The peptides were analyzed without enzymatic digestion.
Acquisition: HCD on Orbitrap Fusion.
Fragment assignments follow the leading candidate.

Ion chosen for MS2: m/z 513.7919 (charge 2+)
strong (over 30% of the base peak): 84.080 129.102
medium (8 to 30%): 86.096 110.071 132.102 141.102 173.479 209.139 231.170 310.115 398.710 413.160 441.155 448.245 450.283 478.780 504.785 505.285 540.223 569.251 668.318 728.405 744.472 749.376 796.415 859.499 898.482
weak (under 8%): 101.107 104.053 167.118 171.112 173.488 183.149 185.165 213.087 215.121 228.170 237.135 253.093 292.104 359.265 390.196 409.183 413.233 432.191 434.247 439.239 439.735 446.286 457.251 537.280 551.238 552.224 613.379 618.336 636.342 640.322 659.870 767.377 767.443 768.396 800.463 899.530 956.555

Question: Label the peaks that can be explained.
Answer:
y1: 132.102
y2: 231.170
y3: 359.265
y7: 767.443
y8: 898.482
b4: 432.191
b5: 569.251
b6: 668.318
b7: 796.415
b7^2: 398.710
b8^2: 448.245
b5-H2O: 551.238
b5-NH3: 552.224
b7-NH3^2: 390.196
b8-H2O^2: 439.239
b8-NH3^2: 439.735
a1: 101.107
a6: 640.322
prec-H2O^2: 504.785
internal GDH: 310.115
internal GDHV: 409.183
internal MGDH: 441.155
immonium K-NH3: 84.080
immonium L/I: 86.096
immonium M: 104.053
immonium H: 110.071
prec-H2O^2 13C: 505.285

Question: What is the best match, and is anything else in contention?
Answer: KMGDHVKVI (high, 99%)
Probably co-isolated: APDSQRLKL, charge 2, m/z 514.30; its peaks: y6 744.472, b7 768.396, y7 859.499, y8 956.555